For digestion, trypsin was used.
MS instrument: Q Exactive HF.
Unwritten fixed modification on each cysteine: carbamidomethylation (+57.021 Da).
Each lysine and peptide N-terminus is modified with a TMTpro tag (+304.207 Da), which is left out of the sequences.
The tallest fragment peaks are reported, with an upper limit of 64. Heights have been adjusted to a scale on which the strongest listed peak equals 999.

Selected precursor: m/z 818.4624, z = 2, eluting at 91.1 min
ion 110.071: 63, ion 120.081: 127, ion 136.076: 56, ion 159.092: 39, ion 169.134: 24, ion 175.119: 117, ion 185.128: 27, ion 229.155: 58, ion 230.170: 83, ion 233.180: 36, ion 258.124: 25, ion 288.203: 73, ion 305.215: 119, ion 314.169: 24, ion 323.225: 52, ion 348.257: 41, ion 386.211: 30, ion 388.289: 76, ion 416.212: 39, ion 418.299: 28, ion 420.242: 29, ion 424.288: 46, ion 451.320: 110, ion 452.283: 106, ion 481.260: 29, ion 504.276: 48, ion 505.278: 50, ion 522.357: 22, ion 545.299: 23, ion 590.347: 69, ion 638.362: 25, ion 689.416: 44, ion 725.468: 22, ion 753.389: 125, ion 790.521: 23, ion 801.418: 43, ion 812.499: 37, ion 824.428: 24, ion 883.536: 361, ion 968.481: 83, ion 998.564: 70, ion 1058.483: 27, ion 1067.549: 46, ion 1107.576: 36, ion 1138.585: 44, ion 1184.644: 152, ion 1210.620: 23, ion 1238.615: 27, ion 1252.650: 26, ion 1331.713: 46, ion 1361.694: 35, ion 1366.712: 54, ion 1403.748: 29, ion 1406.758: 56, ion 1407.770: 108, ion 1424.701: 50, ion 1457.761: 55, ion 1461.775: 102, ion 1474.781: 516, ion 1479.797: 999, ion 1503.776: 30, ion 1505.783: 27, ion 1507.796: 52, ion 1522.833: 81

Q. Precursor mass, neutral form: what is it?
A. In daltons, 1634.910, from (m/z − 1.00728) × 2.

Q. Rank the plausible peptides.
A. {"FWDASGVALRPL": "99%"}

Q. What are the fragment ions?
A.
120.081,immonium F
159.092,immonium W
229.155,y(2)
305.215,intact tag
424.288,a(1)
452.283,b(1)
638.362,b(2)
725.468,y(7)
753.389,b(3)
812.499,y(8)
824.428,b(4)
883.536,y(9)
968.481,b(6)
998.564,y(10)
1067.549,b(7)
1138.585,b(8)
1184.644,y(11)
1407.770,b(10)

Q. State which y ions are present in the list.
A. y2, y7, y8, y9, y10 and y11.

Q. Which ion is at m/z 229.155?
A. m/z: 229.155 | Ion: y(2) | Description: the last 2 residues (PL), charge 1+

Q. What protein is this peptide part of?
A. Lethal(2) giant larvae protein homolog 1 (Llgl1, Q8K4K5), residues 458 to 469.

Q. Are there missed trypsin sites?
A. The peptide contains none.